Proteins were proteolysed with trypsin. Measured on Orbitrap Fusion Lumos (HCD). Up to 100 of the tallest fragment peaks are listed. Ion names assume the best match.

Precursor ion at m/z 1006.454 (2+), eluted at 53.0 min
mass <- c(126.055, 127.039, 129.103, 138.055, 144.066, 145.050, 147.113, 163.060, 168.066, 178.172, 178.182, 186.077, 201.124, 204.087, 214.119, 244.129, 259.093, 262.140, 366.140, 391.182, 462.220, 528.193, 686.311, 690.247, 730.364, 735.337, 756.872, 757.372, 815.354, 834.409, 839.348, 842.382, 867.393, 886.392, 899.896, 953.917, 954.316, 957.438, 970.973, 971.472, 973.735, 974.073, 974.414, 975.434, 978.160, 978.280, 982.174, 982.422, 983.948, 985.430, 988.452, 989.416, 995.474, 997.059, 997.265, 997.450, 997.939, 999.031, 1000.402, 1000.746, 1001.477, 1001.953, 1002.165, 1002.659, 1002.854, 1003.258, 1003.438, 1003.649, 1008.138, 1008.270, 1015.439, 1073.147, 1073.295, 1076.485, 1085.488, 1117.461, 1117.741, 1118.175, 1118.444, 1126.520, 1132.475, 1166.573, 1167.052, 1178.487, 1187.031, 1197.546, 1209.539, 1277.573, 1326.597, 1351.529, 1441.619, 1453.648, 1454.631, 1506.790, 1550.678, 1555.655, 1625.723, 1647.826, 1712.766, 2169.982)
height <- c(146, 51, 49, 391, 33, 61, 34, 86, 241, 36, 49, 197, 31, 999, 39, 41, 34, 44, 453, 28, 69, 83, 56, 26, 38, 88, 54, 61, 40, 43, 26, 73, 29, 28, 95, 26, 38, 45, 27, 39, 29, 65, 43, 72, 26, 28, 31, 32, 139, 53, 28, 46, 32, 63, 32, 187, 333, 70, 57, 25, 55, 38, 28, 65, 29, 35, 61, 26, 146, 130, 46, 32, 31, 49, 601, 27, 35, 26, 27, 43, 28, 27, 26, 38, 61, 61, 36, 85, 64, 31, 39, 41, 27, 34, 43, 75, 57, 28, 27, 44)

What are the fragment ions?
ion	m/z
y1-H2O	129.103
y1	147.113
b2	214.119
y2-H2O	244.129
y2	262.140
y3	391.182
y4	462.220
b6	686.311
y6	735.337
b7	815.354
y7	834.409
y14^2	842.382
b8	886.392
y15^2	899.896
prec-NH3^2	997.939
b9	1015.439
y9	1126.520
b10	1178.487
y10	1197.546
b11	1277.573
y11	1326.597
y12	1441.619
b13	1550.678
y13	1555.655

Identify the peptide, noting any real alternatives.
1. NVDKNDEAEYVC(cam)IAEN(deam)K: firm

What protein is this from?
Neural cell adhesion molecule 1 (Ncam1, P13595, Mus musculus), residues 277 to 293.

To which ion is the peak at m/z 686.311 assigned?
m/z 686.311 is assigned as b6, that is, the first 6 residues (NVDKND), charge 1+.